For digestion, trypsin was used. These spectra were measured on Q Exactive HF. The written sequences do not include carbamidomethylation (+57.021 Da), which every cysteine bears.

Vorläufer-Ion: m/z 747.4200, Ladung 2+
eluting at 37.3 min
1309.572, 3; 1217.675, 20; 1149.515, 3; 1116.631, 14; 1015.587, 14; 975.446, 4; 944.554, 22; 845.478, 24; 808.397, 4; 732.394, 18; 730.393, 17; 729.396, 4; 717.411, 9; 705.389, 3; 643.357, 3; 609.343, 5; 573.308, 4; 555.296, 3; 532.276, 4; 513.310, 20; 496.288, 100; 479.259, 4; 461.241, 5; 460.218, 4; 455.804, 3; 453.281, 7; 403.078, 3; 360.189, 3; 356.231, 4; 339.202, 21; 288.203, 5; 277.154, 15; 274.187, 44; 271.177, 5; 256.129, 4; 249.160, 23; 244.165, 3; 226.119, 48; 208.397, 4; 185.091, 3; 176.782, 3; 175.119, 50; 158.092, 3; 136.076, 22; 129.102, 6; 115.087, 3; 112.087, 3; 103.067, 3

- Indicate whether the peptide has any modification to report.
  No.

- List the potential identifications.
    YLTTAVITNKDVR (very high)

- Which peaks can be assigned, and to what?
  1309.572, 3 [?]; 1217.675, 20 [y_11]; 1149.515, 3 [?]; 1116.631, 14 [y_10]; 1015.587, 14 [y_9]; 975.446, 4 [?]; 944.554, 22 [y_8]; 845.478, 24 [y_7]; 808.397, 4 [?]; 732.394, 18 [y_6]; 730.393, 17 [?]; 729.396, 4 [?]; 717.411, 9 [?]; 705.389, 3 [?]; 643.357, 3 [?]; 609.343, 5 [y_11^2]; 573.308, 4 [?]; 555.296, 3 [?]; 532.276, 4 [b_5-H2O]; 513.310, 20 [?]; 496.288, 100 [?]; 479.259, 4 [b_4]; 461.241, 5 [b_4-H2O]; 460.218, 4 [?]; 455.804, 3 [?]; 453.281, 7 [?]; 403.078, 3 [?]; 360.189, 3 [b_3-H2O]; 356.231, 4 [?]; 339.202, 21 [?]; 288.203, 5 [?]; 277.154, 15 [b_2]; 274.187, 44 [y_2]; 271.177, 5 [?]; 256.129, 4 [?]; 249.160, 23 [a_2]; 244.165, 3 [?]; 226.119, 48 [?]; 208.397, 4 [?]; 185.091, 3 [?]; 176.782, 3 [?]; 175.119, 50 [y_1]; 158.092, 3 [y_1-NH3]; 136.076, 22 [imm(Y)]; 129.102, 6 [?]; 115.087, 3 [?]; 112.087, 3 [imm(R-NH3)]; 103.067, 3 [?]

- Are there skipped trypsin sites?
  Count: 1. Location: after K10.

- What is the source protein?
  Eukaryotic translation initiation factor 3 subunit E (EIF3E, P60228), residues 256 to 268.

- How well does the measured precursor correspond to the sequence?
  We calculate m/z 747.4197, so the error is +0.3 ppm.

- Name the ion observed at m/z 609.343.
  m/z 609.343: y_11^2, the last 11 residues (TTAVITNKDVR), charge 2+.